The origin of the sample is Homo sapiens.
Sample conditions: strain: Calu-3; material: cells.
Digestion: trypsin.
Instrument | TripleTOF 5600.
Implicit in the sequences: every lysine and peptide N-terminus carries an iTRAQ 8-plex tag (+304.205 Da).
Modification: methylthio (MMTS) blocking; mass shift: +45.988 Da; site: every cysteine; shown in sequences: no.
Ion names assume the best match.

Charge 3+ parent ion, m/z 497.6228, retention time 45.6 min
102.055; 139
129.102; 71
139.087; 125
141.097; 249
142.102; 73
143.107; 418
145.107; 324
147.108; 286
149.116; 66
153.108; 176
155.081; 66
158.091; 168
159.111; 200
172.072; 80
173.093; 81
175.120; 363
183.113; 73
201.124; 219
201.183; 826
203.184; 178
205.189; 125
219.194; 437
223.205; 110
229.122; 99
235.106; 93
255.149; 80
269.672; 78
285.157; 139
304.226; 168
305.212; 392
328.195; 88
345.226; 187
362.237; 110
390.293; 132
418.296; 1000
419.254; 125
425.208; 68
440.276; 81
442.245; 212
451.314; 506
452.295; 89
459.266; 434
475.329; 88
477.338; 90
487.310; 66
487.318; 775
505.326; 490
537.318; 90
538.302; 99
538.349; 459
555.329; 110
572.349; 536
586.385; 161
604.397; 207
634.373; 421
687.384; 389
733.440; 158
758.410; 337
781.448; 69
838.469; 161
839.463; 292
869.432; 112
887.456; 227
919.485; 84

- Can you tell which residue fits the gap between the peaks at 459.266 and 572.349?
  A difference of 113.083 is observed; it matches leucine or isoleucine (L/I), residue mass 113.084.

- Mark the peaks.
  102.055  Imm-E
158.091  y1-NH3
172.072  NG internal
175.120  y1
285.157  ING internal
305.212  intact tag
328.195  y3-NH3
345.226  y3
418.296  b1
442.245  y4-NH3
459.266  y4
477.338  a2
487.318  b2-H2O
505.326  b2
555.329  y5-NH3
572.349  y5
586.385  b3-H2O
604.397  b3
687.384  y6
733.440  b4
758.410  y7
869.432  y8-H2O
887.456  y8

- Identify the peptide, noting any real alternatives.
  * LSVEADINGLR | high

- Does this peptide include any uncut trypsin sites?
  Missed cleavages: none.

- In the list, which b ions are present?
  b1, b2, b3 and b4.

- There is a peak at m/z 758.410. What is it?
  The identity of the m/z 758.410 peak is y7: the last 7 residues (ADINGLR), charge 1+.